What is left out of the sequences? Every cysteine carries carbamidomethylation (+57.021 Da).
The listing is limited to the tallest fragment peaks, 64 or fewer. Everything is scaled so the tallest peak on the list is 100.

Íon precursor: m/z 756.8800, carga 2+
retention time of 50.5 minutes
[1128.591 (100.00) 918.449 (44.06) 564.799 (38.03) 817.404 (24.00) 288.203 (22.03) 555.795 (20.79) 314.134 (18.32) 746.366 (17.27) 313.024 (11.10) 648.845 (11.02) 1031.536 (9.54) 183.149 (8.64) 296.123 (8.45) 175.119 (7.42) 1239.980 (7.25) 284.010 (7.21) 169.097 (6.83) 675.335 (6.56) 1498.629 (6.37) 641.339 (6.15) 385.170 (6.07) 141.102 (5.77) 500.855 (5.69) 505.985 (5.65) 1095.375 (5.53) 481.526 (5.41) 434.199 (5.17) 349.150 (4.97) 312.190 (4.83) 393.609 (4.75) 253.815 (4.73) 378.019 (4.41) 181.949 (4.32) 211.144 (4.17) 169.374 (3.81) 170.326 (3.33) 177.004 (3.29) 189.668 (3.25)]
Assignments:
y(1)	175.12
y(2)	288.20
y(5)	675.34
y(6)	746.37
y(7)	817.40
y(8)	918.45
y(9)	1031.54
y(10)	1128.59
y(10)^2	564.80
y(12)^2	648.85
b(3)	314.13
b(4)	385.17
y(10)-H2O^2	555.80
b(3)-H2O	296.12
internal-PA-CO	141.10
internal-PA	169.10
internal-PL-CO	183.15
internal-PL	211.14
internal-PLT	312.19
Proposed sequence: [Acetyl]-SSPAPLTAAEEELR (prob. 99%)
Calculated monoisotopic mass: 1511.7468 Da | Precursor error: -0.9 ppm | Matched intensity: 78% | Bonds covered: 10 of 13 | Protein match: Twinfilin-1 (TWF1, Q12792) | Residues: 142-155 | Taxon: Homo sapiens | Order taken from the database: S1-S2

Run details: Biological source: Homo sapiens. Fragmentation used: HCD.